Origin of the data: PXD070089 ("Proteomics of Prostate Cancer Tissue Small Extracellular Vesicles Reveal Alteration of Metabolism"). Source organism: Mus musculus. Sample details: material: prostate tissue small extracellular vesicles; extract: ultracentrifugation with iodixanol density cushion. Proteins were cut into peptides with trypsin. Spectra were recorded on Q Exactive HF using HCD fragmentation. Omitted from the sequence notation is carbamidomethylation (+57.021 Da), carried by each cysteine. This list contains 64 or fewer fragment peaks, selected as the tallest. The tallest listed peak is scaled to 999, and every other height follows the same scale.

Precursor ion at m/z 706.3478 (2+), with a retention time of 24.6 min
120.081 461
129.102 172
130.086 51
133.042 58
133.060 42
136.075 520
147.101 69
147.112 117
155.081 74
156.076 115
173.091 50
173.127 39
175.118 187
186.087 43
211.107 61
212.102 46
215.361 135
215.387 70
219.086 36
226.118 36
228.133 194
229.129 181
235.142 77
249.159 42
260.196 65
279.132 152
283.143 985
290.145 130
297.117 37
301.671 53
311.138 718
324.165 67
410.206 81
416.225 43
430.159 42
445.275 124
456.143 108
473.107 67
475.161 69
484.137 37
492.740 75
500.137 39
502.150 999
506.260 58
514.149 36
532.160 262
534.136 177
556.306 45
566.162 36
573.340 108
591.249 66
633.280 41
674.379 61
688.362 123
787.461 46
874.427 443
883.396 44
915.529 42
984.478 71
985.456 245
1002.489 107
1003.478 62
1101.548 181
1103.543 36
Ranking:
- FYVQGEDQGQLK	confident, 99%
Formula: C63H94N16O21
Calculated mass: 1410.6779 Da
Explained intensity: 53%
Cleavages seen: 7 of 11
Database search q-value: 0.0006
Specificity: one end was not made by the enzyme
Fragment assignments: y1 = 147.112; y2 = 260.196; y4 = 445.275; y6 = 688.362; y8 = 874.427; y9 = 1002.489; y10 = 1101.548; b2 = 311.138; b3 = 410.206; y1-H2O = 129.102; y1-NH3 = 130.086; y5-NH3 = 556.306; y9-H2O = 984.478; y9-NH3 = 985.456; y9-H2O^2+ = 492.740; a2 = 283.143; QG internal = 186.087; VQ internal = 228.133; Imm-F = 120.081; Imm-Y = 136.075